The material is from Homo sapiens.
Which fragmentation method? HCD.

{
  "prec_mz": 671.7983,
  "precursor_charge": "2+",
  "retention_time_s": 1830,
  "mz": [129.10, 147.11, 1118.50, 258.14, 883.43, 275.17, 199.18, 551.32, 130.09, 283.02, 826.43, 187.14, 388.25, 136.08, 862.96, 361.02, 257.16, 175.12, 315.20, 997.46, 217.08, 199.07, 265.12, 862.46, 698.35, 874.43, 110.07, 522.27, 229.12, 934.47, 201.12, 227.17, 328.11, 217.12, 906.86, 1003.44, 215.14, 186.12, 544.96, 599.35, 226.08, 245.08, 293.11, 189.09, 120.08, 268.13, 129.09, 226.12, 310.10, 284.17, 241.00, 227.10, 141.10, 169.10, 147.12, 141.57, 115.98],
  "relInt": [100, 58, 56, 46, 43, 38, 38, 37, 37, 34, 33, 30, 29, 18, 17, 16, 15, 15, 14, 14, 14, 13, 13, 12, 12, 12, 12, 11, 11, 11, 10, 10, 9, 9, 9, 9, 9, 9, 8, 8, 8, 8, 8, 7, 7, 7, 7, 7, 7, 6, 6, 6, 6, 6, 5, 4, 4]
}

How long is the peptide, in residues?
It contains 11 residues.

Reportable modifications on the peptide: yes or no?
Yes. Modification list: oxidation on M7.

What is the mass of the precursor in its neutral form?
The m/z less the proton mass (1.00728), all multiplied by 2, is 1341.582 Da.

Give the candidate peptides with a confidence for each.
{"ESENGQM(+15.99)YIQK": "very strong, 99%"}

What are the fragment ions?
{"129.10": "y1-H2O", "147.11": "y1", "258.14": "y2-NH3", "883.43": "y7", "275.17": "y2", "551.32": "y4", "130.09": "y1-NH3", "388.25": "y3", "136.08": "imm. Y", "257.16": "y2-H2O", "997.46": "y8", "217.08": "b2", "199.07": "b2-H2O", "698.35": "y5", "328.11": "b3-H2O", "189.09": "a2"}

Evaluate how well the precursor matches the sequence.
The calculated m/z equals 671.8008; accordingly, the error equals -3.7 ppm.

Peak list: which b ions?
b2.

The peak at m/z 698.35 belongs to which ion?
m/z 698.35: y5, the last 5 residues (MYIQK), charge 1+.